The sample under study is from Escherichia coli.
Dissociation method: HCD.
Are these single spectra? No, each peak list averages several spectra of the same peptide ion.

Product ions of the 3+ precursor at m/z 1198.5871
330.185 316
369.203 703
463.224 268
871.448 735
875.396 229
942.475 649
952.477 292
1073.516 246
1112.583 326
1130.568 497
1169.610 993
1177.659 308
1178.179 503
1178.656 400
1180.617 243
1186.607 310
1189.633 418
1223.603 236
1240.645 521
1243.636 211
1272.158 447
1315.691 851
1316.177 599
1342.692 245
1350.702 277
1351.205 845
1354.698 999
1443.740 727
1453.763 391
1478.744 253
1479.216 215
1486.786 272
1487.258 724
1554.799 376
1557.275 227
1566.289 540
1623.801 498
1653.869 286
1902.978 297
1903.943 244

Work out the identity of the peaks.
330.185 (b3-H2O), 369.203 (y3), 463.224 (b4), 871.448 (y8), 875.396 (b9-H2O), 942.475 (y9), 1112.583 (y11), 1130.568 (y23²⁺), 1169.610 (y12), 1223.603 (y13-NH3), 1240.645 (y13), 1243.636 (y25²⁺), 1272.158 (y26²⁺), 1315.691 (y27²⁺), 1316.177 (y27²⁺ M+1), 1342.692 (y28-NH3²⁺), 1351.205 (y28²⁺), 1354.698 (y14), 1443.740 (y30²⁺), 1453.763 (y15), 1478.744 (y31-NH3²⁺), 1487.258 (y31²⁺), 1554.799 (y16), 1557.275 (y33-H2O²⁺), 1566.289 (y33²⁺), 1623.801 (y34²⁺), 1902.978 (y20)

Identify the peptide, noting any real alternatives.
{"FSIDGTSGQASGLLLEN(+0.98)GGSFTVNAGGLASNTTVGHR": "confident"}